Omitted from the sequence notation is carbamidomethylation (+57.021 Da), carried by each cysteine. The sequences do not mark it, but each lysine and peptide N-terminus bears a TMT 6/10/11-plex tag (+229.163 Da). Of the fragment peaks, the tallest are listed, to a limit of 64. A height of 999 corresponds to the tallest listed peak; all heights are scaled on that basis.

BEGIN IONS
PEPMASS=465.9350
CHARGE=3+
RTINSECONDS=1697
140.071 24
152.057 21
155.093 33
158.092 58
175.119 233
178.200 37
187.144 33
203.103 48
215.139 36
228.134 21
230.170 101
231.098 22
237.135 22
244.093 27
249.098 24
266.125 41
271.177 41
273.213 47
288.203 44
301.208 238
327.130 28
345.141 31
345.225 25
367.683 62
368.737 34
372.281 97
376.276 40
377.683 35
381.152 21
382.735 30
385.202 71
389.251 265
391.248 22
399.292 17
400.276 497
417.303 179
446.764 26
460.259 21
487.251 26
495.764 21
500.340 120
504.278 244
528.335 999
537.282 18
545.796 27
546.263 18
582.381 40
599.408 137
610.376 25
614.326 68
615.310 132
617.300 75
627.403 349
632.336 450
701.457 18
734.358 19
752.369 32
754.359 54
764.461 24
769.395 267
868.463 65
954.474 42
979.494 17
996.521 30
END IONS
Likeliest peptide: AVQVHQDTLR (very strong, 99%)
Modifications: only the fixed ones; Molecular formula: C57[13C]4H103N18[15N]O18; Theoretical neutral mass: 1394.7833 Da; Mass error: -0.1 ppm; Share of listed intensity explained: 85%; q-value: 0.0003; Observed mass: 1394.783 Da
Marked peaks: y1-17 (158.092), y1 (175.119), internal TL-28 (187.144), internal TL (215.139), internal VQ (228.134), tag ion (230.170), internal VH (237.135), internal QD (244.093), internal HQ (266.125), y2-17 (271.177), a1 (273.213), y2 (288.203), b1 (301.208), internal QDT-18 (327.130), internal QDT (345.141), a2 (372.281), internal HQD (381.152), b5^2+ (382.735), y6^2+ (385.202), y3 (389.251), b2 (400.276), b6^2+ (446.764), precursor-17^3+ (460.259), y4-17 (487.251), b7-17^2+ (495.764), a3 (500.340), y4 (504.278), b3 (528.335), b8-18^2+ (545.796), a4 (599.408), b4-17 (610.376), y5-18 (614.326), y5-17 (615.310), b4 (627.403), y5 (632.336), y6-17 (752.369), b5 (764.461), y6 (769.395), y7 (868.463), y8-17 (979.494), y8 (996.521)

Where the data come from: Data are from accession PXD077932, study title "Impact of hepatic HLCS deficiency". Organism: Mus musculus. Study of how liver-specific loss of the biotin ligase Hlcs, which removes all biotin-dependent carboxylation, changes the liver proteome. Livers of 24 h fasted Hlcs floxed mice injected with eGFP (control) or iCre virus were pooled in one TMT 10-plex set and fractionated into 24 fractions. Recorded for this sample: run type: fraction series; material: liver; genotype: Hlcs floxed; time: 24 h fasted; tmt mix: eGFP-injected control and iCre-injected Hlcs liver knockout; fraction: 18. Peptides were generated by digestion with trypsin. Setup: Orbitrap Fusion Lumos, HCD.